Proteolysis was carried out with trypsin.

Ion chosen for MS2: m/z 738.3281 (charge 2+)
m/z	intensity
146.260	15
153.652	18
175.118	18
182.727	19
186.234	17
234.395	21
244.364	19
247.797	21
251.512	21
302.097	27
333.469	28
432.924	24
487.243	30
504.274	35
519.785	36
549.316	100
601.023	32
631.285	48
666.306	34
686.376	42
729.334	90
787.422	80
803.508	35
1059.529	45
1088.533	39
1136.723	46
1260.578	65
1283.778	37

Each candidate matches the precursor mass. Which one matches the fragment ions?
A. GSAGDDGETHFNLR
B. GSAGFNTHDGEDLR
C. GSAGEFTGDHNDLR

Option A, GSAGDDGETHFNLR.

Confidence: confident, 99%
What each peak is: {"y4": 549.316, "p-H2O++": 729.334, "y6": 787.422, "y11": 1260.578, "y5": 686.376, "y9": 1088.533, "y12++": 666.306, "y8++": 487.243, "int DGE": 302.097, "y1": 175.118}